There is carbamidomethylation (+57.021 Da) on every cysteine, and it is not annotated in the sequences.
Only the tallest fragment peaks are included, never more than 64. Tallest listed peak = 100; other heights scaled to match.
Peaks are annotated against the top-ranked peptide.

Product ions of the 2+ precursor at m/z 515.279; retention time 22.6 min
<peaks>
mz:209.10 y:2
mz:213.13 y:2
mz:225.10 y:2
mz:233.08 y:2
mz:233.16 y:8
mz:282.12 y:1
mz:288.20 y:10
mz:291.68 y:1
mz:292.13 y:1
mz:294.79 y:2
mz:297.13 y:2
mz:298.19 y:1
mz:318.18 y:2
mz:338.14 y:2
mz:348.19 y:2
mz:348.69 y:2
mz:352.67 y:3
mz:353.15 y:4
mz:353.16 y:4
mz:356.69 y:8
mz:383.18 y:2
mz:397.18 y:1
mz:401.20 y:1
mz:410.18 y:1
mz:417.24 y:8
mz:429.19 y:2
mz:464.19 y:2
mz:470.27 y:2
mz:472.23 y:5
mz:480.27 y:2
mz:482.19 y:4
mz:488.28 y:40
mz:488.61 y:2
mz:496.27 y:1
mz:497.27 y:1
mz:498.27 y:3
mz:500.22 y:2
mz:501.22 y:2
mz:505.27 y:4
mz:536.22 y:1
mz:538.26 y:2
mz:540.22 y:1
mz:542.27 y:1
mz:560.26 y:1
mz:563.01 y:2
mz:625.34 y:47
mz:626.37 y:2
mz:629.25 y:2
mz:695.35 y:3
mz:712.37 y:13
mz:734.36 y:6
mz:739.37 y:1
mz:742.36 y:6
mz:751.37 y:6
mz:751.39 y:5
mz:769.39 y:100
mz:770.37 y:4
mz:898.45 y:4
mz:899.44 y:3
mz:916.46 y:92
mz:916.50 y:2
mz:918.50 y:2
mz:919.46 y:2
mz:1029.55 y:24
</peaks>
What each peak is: 769.39 y7; 916.46 y8; 625.34 y5; 488.28 y4; 1029.55 p; 712.37 y6; 288.20 y2; 356.69 y6^2; 417.24 y3; 233.16 a2; 742.36 b7; 751.39 y7-18; 898.45 y8-18; 353.16 internal-GSHA; 899.44 y8-17; 695.35 y6-17; 338.14 internal-HAE; 318.18 b3; 225.10 internal-SH; 209.10 internal-HA; 470.27 y4-18; 292.13 internal-FGS; 282.12 internal-GSH; 542.27 b5
First choice: IFGSHAELR
Probability correct: 99%
Not ruled out: none close
PTMs: none; Formula: C46H72N14O13; Theoretical neutral mass: 1028.5403 Da; Explained intensity: 81%; Cleavages seen: 7 of 8; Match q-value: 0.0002; Termini: one end was not made by the enzyme

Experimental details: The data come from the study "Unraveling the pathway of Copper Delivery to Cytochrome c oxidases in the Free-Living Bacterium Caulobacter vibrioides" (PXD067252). Material from Caulobacter vibrioides NA1000 was analysed. The sample: strain: NA1000; material: whole cells. Digestion protease: trypsin. Measured on timsTOF Pro.